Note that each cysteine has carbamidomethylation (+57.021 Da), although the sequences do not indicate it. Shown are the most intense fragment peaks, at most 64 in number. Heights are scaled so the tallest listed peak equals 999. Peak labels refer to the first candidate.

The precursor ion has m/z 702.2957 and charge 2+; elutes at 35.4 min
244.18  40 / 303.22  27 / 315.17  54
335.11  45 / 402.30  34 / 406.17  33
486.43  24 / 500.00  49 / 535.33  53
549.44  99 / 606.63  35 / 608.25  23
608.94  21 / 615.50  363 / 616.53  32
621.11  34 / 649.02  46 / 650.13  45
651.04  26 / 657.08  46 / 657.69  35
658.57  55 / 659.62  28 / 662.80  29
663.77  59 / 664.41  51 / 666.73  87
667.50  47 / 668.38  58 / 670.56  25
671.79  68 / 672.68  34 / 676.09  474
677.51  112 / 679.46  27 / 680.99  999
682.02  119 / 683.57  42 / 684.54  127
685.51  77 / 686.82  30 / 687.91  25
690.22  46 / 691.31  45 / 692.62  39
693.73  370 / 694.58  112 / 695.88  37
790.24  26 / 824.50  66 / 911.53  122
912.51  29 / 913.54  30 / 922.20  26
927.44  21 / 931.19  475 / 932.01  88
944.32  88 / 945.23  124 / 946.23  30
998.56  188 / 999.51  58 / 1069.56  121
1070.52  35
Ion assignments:
303.22: y2 +KR
402.30: y3 +V
549.44: y4 +F
664.41: y5 +D
824.50: y6 +C
911.53: y7 +S
998.56: y8 +S
1069.56: y9 +A
535.33: y9 2+
335.11: b2 +[Carbamyl]-MC
406.17: b3 +A
615.50: y10 2+ or b10 2+
693.73: parent-H2O 2+
912.51: y7 iso1
999.51: y8 iso1
1070.52: y9 iso1
What it could be: {"[Carbamyl]-MCASSCDFVKR": "fair, 80%"}

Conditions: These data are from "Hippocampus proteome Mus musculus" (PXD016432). organism=Mus musculus. The digest was prepared with trypsin. MS instrument: Orbitrap Fusion ETD | fragmentation: CID. The fragment scans are low resolution (about ±0.5 m/z).